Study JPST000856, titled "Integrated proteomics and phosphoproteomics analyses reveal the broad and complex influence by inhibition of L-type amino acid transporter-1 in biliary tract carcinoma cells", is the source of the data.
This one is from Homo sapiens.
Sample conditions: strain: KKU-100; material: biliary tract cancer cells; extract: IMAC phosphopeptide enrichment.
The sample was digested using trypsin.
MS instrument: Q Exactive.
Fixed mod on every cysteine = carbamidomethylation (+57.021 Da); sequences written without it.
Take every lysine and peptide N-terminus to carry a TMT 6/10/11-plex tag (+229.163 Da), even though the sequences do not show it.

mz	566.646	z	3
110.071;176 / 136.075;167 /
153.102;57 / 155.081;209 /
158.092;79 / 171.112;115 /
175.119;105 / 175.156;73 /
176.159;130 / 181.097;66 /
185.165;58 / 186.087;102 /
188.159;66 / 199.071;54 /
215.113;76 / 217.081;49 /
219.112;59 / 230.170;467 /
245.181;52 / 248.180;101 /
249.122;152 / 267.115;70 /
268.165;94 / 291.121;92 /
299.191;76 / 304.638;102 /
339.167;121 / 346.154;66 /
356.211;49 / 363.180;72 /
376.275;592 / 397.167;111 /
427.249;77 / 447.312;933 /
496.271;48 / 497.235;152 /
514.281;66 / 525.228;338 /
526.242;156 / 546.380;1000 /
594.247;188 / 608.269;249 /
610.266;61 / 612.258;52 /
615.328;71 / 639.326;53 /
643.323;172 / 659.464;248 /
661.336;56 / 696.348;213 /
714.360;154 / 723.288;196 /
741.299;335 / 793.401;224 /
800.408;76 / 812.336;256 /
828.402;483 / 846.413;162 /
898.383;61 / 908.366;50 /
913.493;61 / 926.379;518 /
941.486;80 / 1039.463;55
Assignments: {"376.275": "y1 +K", "447.312": "y2 +A", "546.380": "y3 +V", "659.464": "y4 +I", "397.167": "b1 +S[Phospho]", "525.228": "b3 +GA", "612.258": "b4 +S", "741.299": "b5 +E", "812.336": "b6 +A", "926.379": "b7 +N", "1039.463": "b8 +L", "356.211": "b2-H3PO4", "427.249": "b3-H3PO4", "514.281": "b4-H3PO4", "594.247": "b4-H2O", "643.323": "b5-H3PO4", "723.288": "b5-H2O", "714.360": "b6-H3PO4", "828.402": "b7-H3PO4", "908.366": "b7-H2O", "941.486": "b8-H3PO4", "497.235": "a3", "898.383": "a7", "158.092": "AN-CO internal", "171.112": "VA internal", "186.087": "AN internal", "199.071": "SE-H2O internal", "217.081": "SE internal", "230.170": "whole tag"}
Candidate: S[Phospho]GASEANLIVAK (almost certain, 99%)
Mods: phosphorylation on S1
Elemental formula: C65[13C]8H127N16[15N]2O25P
Calculated monoisotopic mass: 1696.9166 Da
Share of listed intensity explained: 66%
Backbone bonds with an ion: 10 of 11
Precursor neutral mass: 1696.916 Da
Residues whose order the peaks leave open: G2-A3